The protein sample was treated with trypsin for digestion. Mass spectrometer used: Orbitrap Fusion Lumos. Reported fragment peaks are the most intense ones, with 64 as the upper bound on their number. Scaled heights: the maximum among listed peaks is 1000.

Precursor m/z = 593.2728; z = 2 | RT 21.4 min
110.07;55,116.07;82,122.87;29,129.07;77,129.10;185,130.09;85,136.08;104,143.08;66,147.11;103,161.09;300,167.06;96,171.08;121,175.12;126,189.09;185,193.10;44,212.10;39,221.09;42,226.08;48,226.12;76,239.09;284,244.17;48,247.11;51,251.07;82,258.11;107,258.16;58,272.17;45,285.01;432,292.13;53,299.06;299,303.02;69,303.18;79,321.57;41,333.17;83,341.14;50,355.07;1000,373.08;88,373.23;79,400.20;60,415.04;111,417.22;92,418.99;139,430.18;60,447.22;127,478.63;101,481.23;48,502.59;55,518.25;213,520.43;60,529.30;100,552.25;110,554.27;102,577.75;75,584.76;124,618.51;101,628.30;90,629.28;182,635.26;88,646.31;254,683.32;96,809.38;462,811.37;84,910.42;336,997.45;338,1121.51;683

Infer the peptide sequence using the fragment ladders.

In neutral form, the 2+ precursor at m/z 593.2728 has a mass of 1184.531 Da.

With water plus a proton (19.018) as the starting point, the y ladder from the C-terminus reads:
y1 147.11: +128.09 = K
y ion 333.17: +186.06 = a gap consistent with W, or A + D, or E + G
y ion 447.22: +114.05 = N
y ion 518.25: +71.03 = A
y ion 646.31: +128.06 = Q
y ion 809.38: +163.07 = Y
y ion 910.42: +101.04 = T
y ion 997.45: +87.03 = S
Spacing between the final y ion and MH+: 188.09 = a gap consistent with S + T

Sequence with mass gaps: (188.09 Da)STYQAN(186.06 Da)K.

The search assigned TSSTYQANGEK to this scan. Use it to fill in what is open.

- TS: calculated 188.080, observed 188.09
- GE: calculated 186.064, observed 186.06
The whole peptide comes to 1184.531 Da, against 1184.531 measured.

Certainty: very high, 99%
Annotated peaks: y1-H2O 129.10 | y1-NH3 130.09 | immonium Y 136.08 | y1 147.11 | a2 161.09 | b2-H2O 171.08 | b2 189.09 | b3-H2O 258.11 | y3 333.17 | y4 447.22 | y5 518.25 | precursor-NH3 2+ 584.76 | y6-H2O 628.30 | y6-NH3 629.28 | y6 646.31 | y7 809.38 | y8 910.42 | y9 997.45